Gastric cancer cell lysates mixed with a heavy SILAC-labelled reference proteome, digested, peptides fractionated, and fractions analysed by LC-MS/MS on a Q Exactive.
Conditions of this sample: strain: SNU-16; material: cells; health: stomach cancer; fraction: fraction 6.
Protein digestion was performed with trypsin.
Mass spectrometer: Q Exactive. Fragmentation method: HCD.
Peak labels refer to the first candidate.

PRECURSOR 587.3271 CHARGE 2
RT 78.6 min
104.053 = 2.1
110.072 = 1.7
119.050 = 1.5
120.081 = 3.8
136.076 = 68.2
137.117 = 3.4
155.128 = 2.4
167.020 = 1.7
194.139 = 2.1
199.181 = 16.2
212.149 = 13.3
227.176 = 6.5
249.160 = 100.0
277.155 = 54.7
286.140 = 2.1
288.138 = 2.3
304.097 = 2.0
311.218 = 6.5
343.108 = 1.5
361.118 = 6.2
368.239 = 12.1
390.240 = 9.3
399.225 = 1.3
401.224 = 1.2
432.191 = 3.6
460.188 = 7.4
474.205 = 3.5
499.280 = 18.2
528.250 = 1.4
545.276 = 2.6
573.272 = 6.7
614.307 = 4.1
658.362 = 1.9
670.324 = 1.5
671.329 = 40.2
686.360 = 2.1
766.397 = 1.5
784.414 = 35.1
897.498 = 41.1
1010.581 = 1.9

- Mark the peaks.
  [(155.128, "y1+"), (212.149, "y2+"), (311.218, "y3+"), (368.239, "y4+"), (499.280, "y5+"), (614.307, "y6+"), (671.329, "y7+"), (784.414, "y8+"), (897.498, "y9+"), (1010.581, "y10+"), (277.155, "b2+"), (390.240, "b3+"), (137.117, "y1-H2O+"), (194.139, "y2-H2O+"), (766.397, "y8-H2O+"), (249.160, "a2+"), (199.181, "internal-II-CO"), (227.176, "internal-II"), (286.140, "internal-IGD"), (288.138, "internal-MGV"), (304.097, "internal-GDM"), (361.118, "internal-GDMG"), (399.225, "internal-IIGD"), (104.053, "immonium M"), (136.076, "immonium Y")]

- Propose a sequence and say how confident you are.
  YIIIGDMGVGK[Label:13C(6)15N(2)]
Reliability: firm
Not ruled out: -

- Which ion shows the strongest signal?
  m/z 249.160 is a2+: the first 2 residues (YI), charge 1+, minus CO.

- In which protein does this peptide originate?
  Ras-related protein Rab-14 (RAB14, P61106), residues 14 to 24.

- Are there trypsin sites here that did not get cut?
  None present.

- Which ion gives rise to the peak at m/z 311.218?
  The signal at m/z 311.218 is annotated y3+: the last 3 residues (VGK), charge 1+.